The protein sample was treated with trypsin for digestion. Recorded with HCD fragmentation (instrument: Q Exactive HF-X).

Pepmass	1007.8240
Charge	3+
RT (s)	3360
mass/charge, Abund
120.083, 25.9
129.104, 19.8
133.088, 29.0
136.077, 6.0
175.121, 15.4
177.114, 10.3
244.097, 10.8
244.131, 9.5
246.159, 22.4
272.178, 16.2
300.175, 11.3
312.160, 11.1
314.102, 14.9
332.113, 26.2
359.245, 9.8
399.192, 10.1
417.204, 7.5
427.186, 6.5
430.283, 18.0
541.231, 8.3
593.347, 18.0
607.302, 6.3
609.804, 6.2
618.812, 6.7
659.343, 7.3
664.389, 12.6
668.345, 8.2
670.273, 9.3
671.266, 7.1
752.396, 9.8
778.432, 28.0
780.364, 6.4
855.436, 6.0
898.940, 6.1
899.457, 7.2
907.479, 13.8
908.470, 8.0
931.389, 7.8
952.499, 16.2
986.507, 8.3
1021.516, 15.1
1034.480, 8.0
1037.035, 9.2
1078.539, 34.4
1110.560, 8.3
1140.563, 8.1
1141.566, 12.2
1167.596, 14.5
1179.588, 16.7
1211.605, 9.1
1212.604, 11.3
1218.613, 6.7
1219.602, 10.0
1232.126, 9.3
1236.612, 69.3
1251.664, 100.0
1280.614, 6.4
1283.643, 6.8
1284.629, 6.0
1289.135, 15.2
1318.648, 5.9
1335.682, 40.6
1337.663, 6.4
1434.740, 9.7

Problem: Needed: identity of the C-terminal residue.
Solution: Residue: arginine (R).

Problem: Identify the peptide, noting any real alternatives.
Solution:
1. ESDLNENFTFDKFVVGTGNENAYAIAR (99%)

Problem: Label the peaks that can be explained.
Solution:
  120.08 imm. F
  136.08 imm. Y
  175.12 y1
  244.10 internal NE
  244.13 internal DK
  246.16 y2
  314.10 b3-H2O
  332.11 b3
  359.25 y3
  427.19 b4-H2O
  430.28 y4
  541.23 b5-H2O
  593.35 y5
  609.80 y12-H2O^2
  618.81 y12^2
  659.34 y13-H2O^2
  664.39 y6
  668.35 y13^2
  670.27 b6-H2O
  671.27 b6-NH3
  778.43 y7
  907.48 y8
  931.39 b8-H2O
  986.51 y18^2
  1021.52 y9
  1037.04 y19^2
  1078.54 y10
  1110.56 y20^2
  1167.60 y21^2
  1179.59 y11
  1218.61 y12-H2O
  1219.60 y12-NH3
  1232.13 y22^2
  1236.61 y12
  1280.61 y23-NH3^2
  1289.14 y23^2
  1318.65 y13-NH3
  1335.68 y13
  1434.74 y14

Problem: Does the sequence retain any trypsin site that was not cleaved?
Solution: The chain stayed uncut after K12, which makes 1.

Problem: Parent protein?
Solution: Chromosomal replication initiator protein DnaA (dnaA, A0AB35FZ27, Leuconostoc gelidum), residues 106 to 132 (not unique: other genes encoding it, 1).

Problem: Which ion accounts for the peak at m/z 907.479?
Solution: The annotation at m/z 907.479 is y8, which stands for the last 8 residues (ENAYAIAR), charge 1+.